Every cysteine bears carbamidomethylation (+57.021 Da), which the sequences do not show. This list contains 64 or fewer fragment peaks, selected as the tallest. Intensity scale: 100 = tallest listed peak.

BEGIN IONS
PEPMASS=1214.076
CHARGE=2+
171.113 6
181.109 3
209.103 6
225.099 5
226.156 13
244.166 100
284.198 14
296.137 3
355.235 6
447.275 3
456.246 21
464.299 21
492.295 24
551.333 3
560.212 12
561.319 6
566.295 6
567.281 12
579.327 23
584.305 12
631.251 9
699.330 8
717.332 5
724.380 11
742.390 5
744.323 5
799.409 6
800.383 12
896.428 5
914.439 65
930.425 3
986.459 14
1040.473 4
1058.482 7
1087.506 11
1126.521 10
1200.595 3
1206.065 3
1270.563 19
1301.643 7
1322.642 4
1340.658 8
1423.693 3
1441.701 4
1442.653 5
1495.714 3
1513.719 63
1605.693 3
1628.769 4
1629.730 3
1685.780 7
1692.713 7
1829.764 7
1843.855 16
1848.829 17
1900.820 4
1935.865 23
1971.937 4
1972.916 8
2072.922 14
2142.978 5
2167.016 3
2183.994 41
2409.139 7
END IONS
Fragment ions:
171.11	b_2
181.11	int(AH-CO)
209.10	int(AH)
225.10	int(HS)
226.16	y_2-H2O
244.17	y_2
284.20	b_3
296.14	int(AHS)
355.24	b_4
456.25	y_4
464.30	a_5
492.30	b_5
551.33	a_6
561.32	b_6-H2O
566.30	y_5-H2O
567.28	y_5-NH3
579.33	b_6
584.31	y_5
699.33	y_6
724.38	b_7-H2O
742.39	b_7
799.41	b_8
800.38	y_7
896.43	b_9-H2O
914.44	b_9
986.46	y_8
1087.51	y_9
1126.52	b_11
1200.60	y_10
1301.64	y_11
1322.64	b_13-H2O
1340.66	b_13
1423.69	b_14-H2O
1441.70	b_14
1495.71	y_13-H2O
1513.72	y_13
1685.78	y_15
1843.86	b_17
1848.83	y_16
1935.87	y_17
2072.92	y_18
2183.99	b_20
Interpretation: AVIAHSYGDPDTLTWTDQPDPK
ID confidence: 99%
Also possible: nothing close
Mods: none
Calculated monoisotopic mass: 2426.1390 Da
Share of listed intensity explained: 83%
Bond coverage: 17 of 21
Neutral mass: 2426.137 Da

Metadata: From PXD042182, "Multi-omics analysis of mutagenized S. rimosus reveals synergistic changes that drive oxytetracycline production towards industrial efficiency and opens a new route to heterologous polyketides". The sample derives from Streptomyces rimosus subsp. rimosus. Experimental condition: material: cells. Protein digestion was performed with trypsin. Acquisition instrument: Q Exactive HF. Fragment peaks have been charge-reduced to 1+ wherever their charge could be determined.